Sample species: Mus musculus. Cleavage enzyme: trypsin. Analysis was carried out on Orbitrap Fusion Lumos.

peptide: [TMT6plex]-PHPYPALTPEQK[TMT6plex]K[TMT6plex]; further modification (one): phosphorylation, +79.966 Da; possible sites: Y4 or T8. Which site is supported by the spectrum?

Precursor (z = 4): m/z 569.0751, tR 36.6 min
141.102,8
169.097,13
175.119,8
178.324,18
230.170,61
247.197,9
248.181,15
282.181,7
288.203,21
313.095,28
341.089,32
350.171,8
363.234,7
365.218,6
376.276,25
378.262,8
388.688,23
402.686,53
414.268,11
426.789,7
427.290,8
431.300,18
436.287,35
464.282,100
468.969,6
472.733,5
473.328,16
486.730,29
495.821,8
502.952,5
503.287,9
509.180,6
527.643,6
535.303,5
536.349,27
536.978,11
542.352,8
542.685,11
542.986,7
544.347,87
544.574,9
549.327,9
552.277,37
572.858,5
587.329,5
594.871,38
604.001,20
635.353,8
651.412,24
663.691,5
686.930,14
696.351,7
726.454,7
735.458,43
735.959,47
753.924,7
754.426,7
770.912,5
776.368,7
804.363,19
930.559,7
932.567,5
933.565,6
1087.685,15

The modification is located at Y4, i.e. [TMT6plex]-PHPY[Phospho]PALTPEQK[TMT6plex]K[TMT6plex]. Fits Y4, not T8: b4 2+ at 402.686, y6 2+ at 594.871 and y9 2+ at 735.458.

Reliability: 99%
Ion assignments: {"141.102": "internal PA-CO", "169.097": "internal PA", "230.170": "cleaved tag", "282.181": "internal PAL", "313.095": "internal PY[Phospho]-CO", "341.089": "internal PY[Phospho]", "363.234": "y5 3+", "376.276": "y1", "402.686": "b4 2+", "431.300": "y3 2+", "436.287": "a2", "464.282": "b2", "486.730": "b6 2+", "495.821": "y4 2+", "509.180": "internal PY[Phospho]PA", "544.347": "y5 2+", "544.574": "parent-H3PO4 4+", "594.871": "y6 2+", "604.001": "y11 3+", "651.412": "y7 2+", "686.930": "y8 2+", "726.454": "y9-H2O 2+", "735.458": "y9 2+", "735.959": "y9 2+ iso1", "776.368": "a4", "804.363": "b4", "1087.685": "y5"}